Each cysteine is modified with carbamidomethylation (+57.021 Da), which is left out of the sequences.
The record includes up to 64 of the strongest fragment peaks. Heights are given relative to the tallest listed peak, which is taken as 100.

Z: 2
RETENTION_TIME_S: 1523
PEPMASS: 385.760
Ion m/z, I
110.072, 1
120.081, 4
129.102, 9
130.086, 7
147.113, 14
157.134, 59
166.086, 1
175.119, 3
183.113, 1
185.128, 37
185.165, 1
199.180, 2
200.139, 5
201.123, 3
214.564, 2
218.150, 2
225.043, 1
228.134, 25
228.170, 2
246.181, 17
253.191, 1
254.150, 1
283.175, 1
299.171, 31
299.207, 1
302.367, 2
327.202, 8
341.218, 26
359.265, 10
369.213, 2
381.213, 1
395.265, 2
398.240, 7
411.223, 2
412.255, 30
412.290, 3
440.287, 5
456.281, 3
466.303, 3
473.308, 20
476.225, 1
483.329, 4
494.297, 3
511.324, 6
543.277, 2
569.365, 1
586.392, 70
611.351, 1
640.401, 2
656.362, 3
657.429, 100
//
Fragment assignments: y1-H2O = 129.102, y1-NH3 = 130.086, y1 = 147.113, a2 = 157.134, b2 = 185.128, int IN-CO = 200.139, int IN = 228.134, y2-H2O = 228.170, y2 = 246.181, int AIN = 299.171, int NLV = 327.202, int INL = 341.218, y3 = 359.265, b4 = 412.255, int INLV = 440.287, y4-NH3 = 456.281, y4 = 473.308, y5-NH3 = 569.365, y5 = 586.392, y6-NH3 = 640.401, y6 = 657.429
Proposed sequence: IAINLVK (high, 99%)
Mods: none
Molecular formula: C36H67N9O9
Monoisotopic mass: 769.5062 Da
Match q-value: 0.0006
From protein: Phosphate acyltransferase (plsX, Q5ZVP8)
Location: 89-95
Taxon: Legionella pneumophila

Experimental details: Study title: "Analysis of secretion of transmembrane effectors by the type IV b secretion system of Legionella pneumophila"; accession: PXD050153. Origin (species): Legionella pneumophila. Digestion enzyme: trypsin. These are HCD spectra acquired on Q Exactive.